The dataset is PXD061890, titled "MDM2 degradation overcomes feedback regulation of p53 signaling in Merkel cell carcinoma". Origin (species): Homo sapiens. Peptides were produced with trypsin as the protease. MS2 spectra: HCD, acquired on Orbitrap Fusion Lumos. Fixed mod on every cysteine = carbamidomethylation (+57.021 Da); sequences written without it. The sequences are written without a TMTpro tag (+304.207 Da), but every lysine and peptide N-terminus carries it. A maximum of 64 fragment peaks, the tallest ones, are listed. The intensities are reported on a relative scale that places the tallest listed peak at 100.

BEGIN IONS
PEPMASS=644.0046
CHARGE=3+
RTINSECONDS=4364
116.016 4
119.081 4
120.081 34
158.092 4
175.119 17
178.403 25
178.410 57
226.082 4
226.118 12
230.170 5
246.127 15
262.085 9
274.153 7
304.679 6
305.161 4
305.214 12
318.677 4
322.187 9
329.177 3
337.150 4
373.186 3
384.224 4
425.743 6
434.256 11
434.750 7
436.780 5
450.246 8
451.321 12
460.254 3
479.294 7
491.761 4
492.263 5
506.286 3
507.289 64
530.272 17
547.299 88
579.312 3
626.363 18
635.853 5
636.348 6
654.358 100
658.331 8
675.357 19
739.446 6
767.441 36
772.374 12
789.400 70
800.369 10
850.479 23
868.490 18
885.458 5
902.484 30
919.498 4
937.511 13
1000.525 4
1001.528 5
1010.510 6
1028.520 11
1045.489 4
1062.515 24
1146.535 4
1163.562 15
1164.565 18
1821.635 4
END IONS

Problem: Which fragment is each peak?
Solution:
120.081: imm F
158.092: y1-NH3
175.119: y1
226.118: int. QP
262.085: int. TC
274.153: y4 2+
305.161: y2-NH3
305.214: tag ion
322.187: y2
373.186: int. PQF
450.246: y3
479.294: a1
507.289: b1
530.272: y4-NH3
547.299: y4
626.363: a2
636.348: b2-H2O
654.358: b2
658.331: y5-NH3
675.357: y5
739.446: a3
767.441: b3
772.374: y6-NH3
789.400: y6
850.479: b4-H2O
868.490: b4
885.458: y7-NH3
902.484: y7
1000.525: a5
1001.528: a5 iso1
1010.510: b5-H2O
1028.520: b5
1045.489: y8-NH3
1062.515: y8
1146.535: y9-NH3
1163.562: y9
1164.565: y9 iso1

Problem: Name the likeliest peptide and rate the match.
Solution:
  W(ox)FLTCINQPQFR - 90%

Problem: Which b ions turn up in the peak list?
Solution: b1, b2, b3, b4 and b5.

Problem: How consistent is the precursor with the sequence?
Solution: The calculated value is m/z 644.0037, and the resulting error is +1.4 ppm.

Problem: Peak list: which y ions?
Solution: y1, y2, y3, y4, y5, y6, y7, y8 and y9.

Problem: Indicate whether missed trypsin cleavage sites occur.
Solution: None present.